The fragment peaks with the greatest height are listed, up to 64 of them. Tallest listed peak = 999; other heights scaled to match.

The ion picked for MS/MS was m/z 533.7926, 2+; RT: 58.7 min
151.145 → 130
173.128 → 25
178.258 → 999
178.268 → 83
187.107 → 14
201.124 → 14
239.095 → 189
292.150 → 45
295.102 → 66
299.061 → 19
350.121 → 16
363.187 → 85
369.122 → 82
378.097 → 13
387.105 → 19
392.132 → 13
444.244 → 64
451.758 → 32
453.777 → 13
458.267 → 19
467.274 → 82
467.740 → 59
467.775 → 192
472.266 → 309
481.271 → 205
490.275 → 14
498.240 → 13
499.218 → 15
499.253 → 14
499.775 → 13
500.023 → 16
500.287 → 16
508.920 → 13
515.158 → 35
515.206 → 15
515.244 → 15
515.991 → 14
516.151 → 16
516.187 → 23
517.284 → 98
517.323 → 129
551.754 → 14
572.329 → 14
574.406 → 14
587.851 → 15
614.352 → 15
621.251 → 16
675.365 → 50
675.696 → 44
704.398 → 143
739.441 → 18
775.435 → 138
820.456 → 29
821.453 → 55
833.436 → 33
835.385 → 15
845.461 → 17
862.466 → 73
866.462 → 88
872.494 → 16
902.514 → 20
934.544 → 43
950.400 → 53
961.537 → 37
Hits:
- SLDKFLASVS: 0.99
Molecular formula: C48H79N11O16; Precursor error: +0.0 ppm; Share of listed intensity explained: 30%; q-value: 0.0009; From protein: Hemoglobin subunit alpha (HBA1, P69905); Protein positions: 125-134; Protein's organism: Homo sapiens
Ions assigned: {"173.128": "a2", "187.107": "y2-H2O", "201.124": "b2", "292.150": "y3", "363.187": "y4", "444.244": "b4", "472.266": "b9-H2O++", "481.271": "b9++", "490.275": "y9++", "704.398": "b6", "775.435": "b7", "862.466": "b8", "866.462": "y8", "961.537": "b9"}

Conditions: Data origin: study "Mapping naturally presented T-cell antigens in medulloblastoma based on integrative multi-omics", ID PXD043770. The sample material stems from Homo sapiens. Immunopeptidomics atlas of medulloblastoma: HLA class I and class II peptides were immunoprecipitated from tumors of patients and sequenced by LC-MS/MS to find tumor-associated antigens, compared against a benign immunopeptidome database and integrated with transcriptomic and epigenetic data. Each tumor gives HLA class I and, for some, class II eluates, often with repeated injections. Sample conditions: material: brain tumor tissue; clinical group: medulloblastoma; extract: HLA class I immunoprecipitation (W6/32). The peptides went into the measurement without being digested by a protease. Instrument: Orbitrap Fusion Lumos, CID.